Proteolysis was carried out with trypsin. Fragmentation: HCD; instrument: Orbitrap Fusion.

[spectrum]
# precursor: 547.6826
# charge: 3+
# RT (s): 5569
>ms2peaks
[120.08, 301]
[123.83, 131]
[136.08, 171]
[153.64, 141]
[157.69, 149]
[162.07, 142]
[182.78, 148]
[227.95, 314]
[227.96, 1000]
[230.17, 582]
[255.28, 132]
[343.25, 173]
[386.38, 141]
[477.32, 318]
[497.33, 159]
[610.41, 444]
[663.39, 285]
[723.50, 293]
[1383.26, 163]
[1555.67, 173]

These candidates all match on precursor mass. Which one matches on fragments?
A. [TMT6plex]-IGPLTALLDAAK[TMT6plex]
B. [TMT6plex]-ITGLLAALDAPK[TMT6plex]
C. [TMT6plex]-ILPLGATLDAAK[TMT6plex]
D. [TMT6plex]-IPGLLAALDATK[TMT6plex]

D ([TMT6plex]-IPGLLAALDATK[TMT6plex]). Matched b and y ion counts: 3 for A, 1 for B, 2 for C and 6 for D.

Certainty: firm
Marked peaks: 230.17: cleaved tag, 343.25: b1, 477.32: y2, 497.33: b3, 610.41: b4, 663.39: y4, 723.50: b5